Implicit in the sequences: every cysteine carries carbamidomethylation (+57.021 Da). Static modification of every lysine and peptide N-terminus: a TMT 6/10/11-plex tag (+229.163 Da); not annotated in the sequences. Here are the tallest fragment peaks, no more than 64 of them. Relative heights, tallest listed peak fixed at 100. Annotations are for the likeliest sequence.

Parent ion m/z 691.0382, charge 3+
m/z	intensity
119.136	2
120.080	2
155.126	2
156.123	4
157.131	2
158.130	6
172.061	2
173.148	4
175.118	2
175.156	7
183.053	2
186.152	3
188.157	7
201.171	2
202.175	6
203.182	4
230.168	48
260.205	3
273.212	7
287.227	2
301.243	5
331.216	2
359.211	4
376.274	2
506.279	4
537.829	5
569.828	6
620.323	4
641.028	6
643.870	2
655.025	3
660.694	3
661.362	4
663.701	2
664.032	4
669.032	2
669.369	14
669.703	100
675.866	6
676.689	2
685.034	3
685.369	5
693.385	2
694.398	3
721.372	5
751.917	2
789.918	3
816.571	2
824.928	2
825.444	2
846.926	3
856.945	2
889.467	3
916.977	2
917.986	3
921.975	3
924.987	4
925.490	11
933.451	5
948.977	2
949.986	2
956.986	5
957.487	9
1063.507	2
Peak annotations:
| m/z | ion |
|---|---|
| 120.080 | F immonium |
| 230.168 | tag ion |
| 331.216 | a1 |
| 359.211 | b1 |
| 376.274 | y1 |
| 506.279 | b2 |
| 537.829 | y5-CH4SO++ |
| 569.828 | y5++ |
| 620.323 | b3 |
| 643.870 | y7-CH4SO++ |
| 669.703 | p-CH4SO+++ |
| 675.866 | y7++ |
| 685.034 | p-H2O+++ |
| 685.369 | p-H2O+++ 13C |
| 721.372 | b4 |
| 816.571 | y3-CH4SO |
| 856.945 | y10++ |
| 933.451 | b6 |
Top hit: EFNTPDEEM(ox)KK
Match probability: 90%
Other contenders: nothing close
Elemental formula: C82[13C]12H150N17[15N]3O29S
Share of listed intensity explained: 55%
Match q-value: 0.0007
Order not shown by the fragments: P5-D6, E7-K10

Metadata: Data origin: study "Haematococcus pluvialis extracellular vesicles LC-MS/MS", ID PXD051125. Experimental condition: organism: Haematococcus pluvialis; material: extracellular vesicles from culture medium; treatment: high light (350 µmol/m2/s) and sodium acetate (45 mM) stress; extract: exosome protein extraction kit, tryptic peptides; method: TMT labelling, HPLC fractionation, LC-MS/MS. Cleaved with trypsin.